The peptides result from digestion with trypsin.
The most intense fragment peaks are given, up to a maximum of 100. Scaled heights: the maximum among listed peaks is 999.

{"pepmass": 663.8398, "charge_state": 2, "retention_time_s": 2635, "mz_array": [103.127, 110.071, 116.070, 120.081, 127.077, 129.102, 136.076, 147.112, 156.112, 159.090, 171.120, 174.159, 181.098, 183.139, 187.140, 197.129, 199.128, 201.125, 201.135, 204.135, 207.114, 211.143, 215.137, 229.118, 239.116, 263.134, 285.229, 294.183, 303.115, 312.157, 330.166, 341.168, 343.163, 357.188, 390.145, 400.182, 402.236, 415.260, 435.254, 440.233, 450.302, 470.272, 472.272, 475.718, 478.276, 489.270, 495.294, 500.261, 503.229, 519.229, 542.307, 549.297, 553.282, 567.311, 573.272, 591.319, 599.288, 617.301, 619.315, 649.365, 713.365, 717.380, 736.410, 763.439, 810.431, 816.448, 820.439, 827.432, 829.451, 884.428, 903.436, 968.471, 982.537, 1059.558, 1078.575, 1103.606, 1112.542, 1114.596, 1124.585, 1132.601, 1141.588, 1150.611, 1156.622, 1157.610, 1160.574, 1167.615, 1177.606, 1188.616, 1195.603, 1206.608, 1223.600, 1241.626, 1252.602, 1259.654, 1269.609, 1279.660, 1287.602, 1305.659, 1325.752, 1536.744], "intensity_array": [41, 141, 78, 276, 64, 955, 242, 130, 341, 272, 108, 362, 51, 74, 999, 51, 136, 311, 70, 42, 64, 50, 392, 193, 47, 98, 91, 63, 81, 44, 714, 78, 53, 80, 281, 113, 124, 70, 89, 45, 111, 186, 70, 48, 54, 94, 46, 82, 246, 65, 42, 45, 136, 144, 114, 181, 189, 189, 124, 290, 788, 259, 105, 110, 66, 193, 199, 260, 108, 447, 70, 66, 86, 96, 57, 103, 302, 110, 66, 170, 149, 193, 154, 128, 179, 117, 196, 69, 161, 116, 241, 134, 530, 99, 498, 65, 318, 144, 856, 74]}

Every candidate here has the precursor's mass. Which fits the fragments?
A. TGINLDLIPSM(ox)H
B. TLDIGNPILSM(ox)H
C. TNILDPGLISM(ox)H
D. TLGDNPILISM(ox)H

Selected: B, TLDIGNPILSM(ox)H.

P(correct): 99%
Annotated peaks: y2 (303.115) | y3 (390.145) | y4 (503.229) | y6 (713.365) | y6 2+ (357.188) | y8 (884.428) | y10 (1112.542) | b2 (215.137) | b3 (330.166) | y2-CH4SO (239.116) | y6-CH4SO (649.365) | b2-H2O (197.129) | b3-H2O (312.157) | internal DIGN (400.182) | imm. H (110.071)